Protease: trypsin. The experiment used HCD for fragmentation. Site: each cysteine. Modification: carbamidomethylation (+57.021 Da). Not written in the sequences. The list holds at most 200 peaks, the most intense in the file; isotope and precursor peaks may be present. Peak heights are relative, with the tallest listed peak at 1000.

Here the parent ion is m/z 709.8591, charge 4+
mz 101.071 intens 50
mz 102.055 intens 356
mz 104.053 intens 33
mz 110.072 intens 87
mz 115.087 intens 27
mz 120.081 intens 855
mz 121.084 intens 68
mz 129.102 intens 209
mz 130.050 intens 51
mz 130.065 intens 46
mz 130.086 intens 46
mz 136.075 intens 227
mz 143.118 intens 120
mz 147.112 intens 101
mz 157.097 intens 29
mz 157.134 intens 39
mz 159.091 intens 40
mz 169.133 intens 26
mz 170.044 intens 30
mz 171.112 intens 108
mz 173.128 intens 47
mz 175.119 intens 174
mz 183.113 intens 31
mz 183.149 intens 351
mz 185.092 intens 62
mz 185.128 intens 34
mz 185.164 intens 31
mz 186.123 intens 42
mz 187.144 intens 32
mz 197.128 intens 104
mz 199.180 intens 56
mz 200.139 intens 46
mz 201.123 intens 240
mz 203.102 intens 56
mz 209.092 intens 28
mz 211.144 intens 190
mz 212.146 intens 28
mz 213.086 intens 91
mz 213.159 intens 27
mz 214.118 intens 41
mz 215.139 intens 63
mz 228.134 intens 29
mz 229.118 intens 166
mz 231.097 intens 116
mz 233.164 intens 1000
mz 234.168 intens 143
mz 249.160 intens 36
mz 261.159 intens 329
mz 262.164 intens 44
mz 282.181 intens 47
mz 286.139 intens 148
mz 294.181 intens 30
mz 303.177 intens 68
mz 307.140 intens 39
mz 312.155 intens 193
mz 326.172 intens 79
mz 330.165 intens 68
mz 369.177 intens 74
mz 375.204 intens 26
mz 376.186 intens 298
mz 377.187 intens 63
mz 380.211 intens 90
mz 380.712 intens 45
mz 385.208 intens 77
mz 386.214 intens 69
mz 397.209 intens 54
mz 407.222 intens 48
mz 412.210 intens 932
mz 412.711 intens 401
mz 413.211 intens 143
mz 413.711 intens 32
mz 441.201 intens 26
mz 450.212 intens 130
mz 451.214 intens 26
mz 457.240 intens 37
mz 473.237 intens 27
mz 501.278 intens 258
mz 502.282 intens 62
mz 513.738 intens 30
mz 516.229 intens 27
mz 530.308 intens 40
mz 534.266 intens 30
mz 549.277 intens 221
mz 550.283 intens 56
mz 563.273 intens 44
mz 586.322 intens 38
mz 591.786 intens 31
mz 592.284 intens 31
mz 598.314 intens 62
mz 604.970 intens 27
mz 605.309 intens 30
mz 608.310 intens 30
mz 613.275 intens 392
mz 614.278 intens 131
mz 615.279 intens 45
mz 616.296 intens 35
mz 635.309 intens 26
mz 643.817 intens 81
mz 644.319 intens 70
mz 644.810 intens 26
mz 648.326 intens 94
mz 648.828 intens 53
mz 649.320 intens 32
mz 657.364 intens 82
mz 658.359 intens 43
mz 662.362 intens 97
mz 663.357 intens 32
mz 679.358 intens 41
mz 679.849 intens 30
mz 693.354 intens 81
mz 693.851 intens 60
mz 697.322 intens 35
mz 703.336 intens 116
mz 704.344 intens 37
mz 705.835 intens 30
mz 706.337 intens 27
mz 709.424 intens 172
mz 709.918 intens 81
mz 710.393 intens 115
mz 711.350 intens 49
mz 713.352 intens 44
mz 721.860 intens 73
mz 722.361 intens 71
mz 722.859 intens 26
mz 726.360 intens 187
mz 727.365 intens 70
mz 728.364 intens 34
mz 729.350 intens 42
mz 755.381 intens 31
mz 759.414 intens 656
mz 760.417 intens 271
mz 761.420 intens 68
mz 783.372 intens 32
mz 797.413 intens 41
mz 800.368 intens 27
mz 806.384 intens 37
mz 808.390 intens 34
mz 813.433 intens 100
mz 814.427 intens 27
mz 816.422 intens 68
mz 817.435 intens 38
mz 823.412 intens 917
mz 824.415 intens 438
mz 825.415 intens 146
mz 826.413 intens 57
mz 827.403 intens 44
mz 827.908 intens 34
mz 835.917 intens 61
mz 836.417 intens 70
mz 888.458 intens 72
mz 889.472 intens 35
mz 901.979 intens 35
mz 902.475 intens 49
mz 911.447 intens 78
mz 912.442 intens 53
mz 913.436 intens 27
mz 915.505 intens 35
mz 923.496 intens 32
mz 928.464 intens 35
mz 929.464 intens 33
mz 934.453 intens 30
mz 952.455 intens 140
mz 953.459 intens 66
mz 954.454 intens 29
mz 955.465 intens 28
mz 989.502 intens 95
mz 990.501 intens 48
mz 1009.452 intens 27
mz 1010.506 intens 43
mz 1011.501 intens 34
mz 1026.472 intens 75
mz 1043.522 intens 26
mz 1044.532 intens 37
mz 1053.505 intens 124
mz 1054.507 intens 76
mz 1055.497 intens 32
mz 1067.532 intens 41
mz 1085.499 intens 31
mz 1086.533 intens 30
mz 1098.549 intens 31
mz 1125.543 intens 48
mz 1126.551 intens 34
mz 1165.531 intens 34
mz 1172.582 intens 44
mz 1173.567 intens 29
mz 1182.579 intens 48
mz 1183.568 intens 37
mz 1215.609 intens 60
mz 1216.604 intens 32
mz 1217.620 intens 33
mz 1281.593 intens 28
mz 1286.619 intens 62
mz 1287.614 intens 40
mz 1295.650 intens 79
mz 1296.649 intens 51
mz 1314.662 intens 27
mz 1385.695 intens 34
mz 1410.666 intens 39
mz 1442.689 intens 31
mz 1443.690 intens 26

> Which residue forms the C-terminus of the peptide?
The residue is arginine (R).

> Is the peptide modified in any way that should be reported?
Yes; oxidation on M22.

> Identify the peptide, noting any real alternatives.
FIDPLAKEEENVGIDITEPLYM[+15.9949]QR - high, 99%

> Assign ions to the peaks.
233.16 -> a2 | 412.21 -> y6(2+) | 823.41 -> y6 | 120.08 -> F immonium | 759.41 -> y6-CH4SO | 824.42 -> y6 13C | 412.71 -> y6(2+) 13C | 613.28 -> y4 | 102.06 -> E immonium | 183.15 -> internal-PL-CO | 261.16 -> b2 | 376.19 -> b3 | 760.42 -> y6-CH4SO 13C | 201.12 -> internal-ID-CO | 136.08 -> Y immonium | 549.28 -> y4-CH4SO | 129.10 -> internal-VG-CO | 312.16 -> internal-DIT-H2O | 211.14 -> internal-PL | 726.36 -> y5 | 175.12 -> y1 | 229.12 -> internal-ID | 286.14 -> internal-GID | 825.42 -> y6 13C2 | 234.17 -> a2 13C | 413.21 -> y6(2+) 13C2 | 952.46 -> y7 | 614.28 -> y4 13C | 450.21 -> y3 | 1053.51 -> y8 | 143.12 -> internal-GI-CO | 231.10 -> internal-TE | 171.11 -> internal-GI | 197.13 -> internal-IT-H2O | 662.36 -> y5-CH4SO | 989.50 -> y8-CH4SO | 213.09 -> internal-DP | 380.21 -> y6-CH4SO(2+) | 657.36 -> b6 | 643.82 -> b11(2+) | 693.35 -> b12(2+) | 326.17 -> internal-IDP | 385.21 -> internal-VGID | 1054.51 -> y8 13C | 721.86 -> b13(2+) | 888.46 -> y7-CH4SO | 722.36 -> b13(2+) 13C | 727.37 -> y5 13C | 644.32 -> b11(2+) 13C | 836.42 -> b15(2+) 13C | 386.21 -> y3-CH4SO | 761.42 -> y6-CH4SO 13C2 | 121.08 -> F immonium 13C | 303.18 -> y2 | 330.17 -> internal-DIT | 953.46 -> y7 13C | 377.19 -> b3 13C | 215.14 -> internal-IT | 1286.62 -> b11 | 185.09 -> internal-DP-CO | 835.92 -> b15(2+) | 693.85 -> b12(2+) 13C | 826.41 -> y6 13C3 | 203.10 -> internal-TE-CO | 550.28 -> y4-CH4SO 13C | 397.21 -> internal-DPLA | 101.07 -> Q immonium | 990.50 -> y8-CH4SO 13C | 1182.58 -> y20(2+) | 282.18 -> internal-PLA | 200.14 -> internal-AK | 615.28 -> y4 13C2 | 380.71 -> y6-CH4SO(2+) 13C | 1172.58 -> b10 | 262.16 -> b2 13C | 713.35 -> b13-NH3(2+) | 827.40 -> b15-NH3(2+) | 186.12 -> internal-NV-CO | 214.12 -> internal-NV | 1287.61 -> b11 13C | 307.14 -> y4(2+) | 157.13 -> internal-LA-CO | 586.32 -> b5 | 806.38 -> y6-NH3 | 827.91 -> b15-NH3(2+) 13C | 185.13 -> internal-LA | 728.36 -> y5 13C2 | 1385.70 -> b12 | 1217.62 -> y10-CH4SO | 104.05 -> M immonium | 187.14 -> internal-IT-CO | 413.71 -> y6(2+) 13C3 | 954.45 -> y7 13C2 | 157.10 -> internal-VG | 212.15 -> internal-PL 13C | 955.47 -> y7 13C3 | 516.23 -> internal-KEEE | 473.24 -> b4 | 635.31 -> b11-NH3(2+) | 451.21 -> y3 13C | 722.86 -> b13(2+) 13C2

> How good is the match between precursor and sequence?
The expected m/z is 709.8573, making the error +2.5 ppm.

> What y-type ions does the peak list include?
y1, y2, y3, y4, y5, y6, y7, y8 and y20.

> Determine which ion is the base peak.
At m/z 233.164: a2, corresponding to the first 2 residues (FI), charge 1+, minus CO.

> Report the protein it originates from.
DNA replication licensing factor MCM4 (MCM4, P33991), residues 173 to 196.